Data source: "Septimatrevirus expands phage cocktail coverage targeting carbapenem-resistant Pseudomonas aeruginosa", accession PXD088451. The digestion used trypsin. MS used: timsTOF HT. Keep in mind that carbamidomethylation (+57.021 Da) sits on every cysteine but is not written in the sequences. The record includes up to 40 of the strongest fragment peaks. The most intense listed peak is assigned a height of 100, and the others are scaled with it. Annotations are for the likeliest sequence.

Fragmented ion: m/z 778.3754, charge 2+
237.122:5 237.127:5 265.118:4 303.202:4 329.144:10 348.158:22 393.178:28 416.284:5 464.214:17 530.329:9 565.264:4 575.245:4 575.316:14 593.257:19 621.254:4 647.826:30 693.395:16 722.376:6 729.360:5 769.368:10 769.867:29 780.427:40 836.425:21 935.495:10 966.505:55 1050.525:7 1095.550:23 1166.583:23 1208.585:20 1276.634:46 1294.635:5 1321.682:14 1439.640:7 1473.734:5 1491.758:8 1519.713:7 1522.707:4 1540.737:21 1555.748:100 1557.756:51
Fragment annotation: 575.316 = y5, 722.376 = y6 +F, 836.425 = y7 +N, 935.495 = y8 +V, 1050.525 = y9 +D, 1208.585 = y11 +GT, 1321.682 = y12 +I, 348.158 = b3 +M[Oxidation]SI, 621.254 = b6 +GTD, 593.257 = a6, 769.368 = parent-H2O++, 769.867 = parent-NH3++, 1555.748 = parent, 329.144 = internal-DVN
Hits:
  M[Oxidation]SIGTDVNFGEITR (almost certain, 99%)
Modified residues: oxidation on M1
Formula: C65H106N18O24S
Matched intensity: 40%
Cleavages seen: 7 of 13
Neutral mass: 1554.736 Da
Order taken from the database: M1-S2, G4-T5, G10-R14